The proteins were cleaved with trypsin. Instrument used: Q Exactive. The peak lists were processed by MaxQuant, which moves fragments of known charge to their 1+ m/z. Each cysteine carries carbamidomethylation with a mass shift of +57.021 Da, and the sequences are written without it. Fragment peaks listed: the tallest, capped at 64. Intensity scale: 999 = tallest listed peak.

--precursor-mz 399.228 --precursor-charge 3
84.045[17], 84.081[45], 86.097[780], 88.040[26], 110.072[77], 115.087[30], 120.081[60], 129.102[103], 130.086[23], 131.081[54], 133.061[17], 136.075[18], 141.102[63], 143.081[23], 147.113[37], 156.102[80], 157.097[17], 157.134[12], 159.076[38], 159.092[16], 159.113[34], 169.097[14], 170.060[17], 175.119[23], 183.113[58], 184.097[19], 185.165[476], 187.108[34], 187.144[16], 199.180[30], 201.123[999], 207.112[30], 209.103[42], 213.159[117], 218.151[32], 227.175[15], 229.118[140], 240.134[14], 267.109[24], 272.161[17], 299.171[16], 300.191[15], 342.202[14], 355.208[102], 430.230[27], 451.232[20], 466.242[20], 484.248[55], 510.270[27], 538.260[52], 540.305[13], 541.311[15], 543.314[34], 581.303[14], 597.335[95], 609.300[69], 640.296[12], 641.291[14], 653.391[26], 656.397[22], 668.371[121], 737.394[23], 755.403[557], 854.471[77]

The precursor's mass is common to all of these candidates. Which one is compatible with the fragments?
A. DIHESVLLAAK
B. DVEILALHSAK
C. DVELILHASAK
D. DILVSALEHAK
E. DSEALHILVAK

Answer: D, DILVSALEHAK.

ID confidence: 99%
Labelled peaks:
immonium E-H2O	84.045
immonium K-NH3	84.081
immonium L/I	86.097
a1	88.040
immonium H	110.072
y1-H2O	129.102
y1-NH3	130.086
internal SA-CO	131.081
y1	147.113
internal SA	159.076
internal VS-CO	159.113
internal VS-H2O	169.097
internal LV-CO	185.165
internal VS	187.108
internal IL-CO	199.180
a2	201.123
internal HA	209.103
internal LV	213.159
y2	218.151
internal IL	227.175
b2	229.118
internal EH	267.109
internal SAL	272.161
y5^2	299.171
internal LVS	300.191
b3	342.202
y3	355.208
internal ALEH	451.232
y4-H2O	466.242
y4	484.248
y5	597.335
y6	668.371
y7-H2O	737.394
y7	755.403
y8	854.471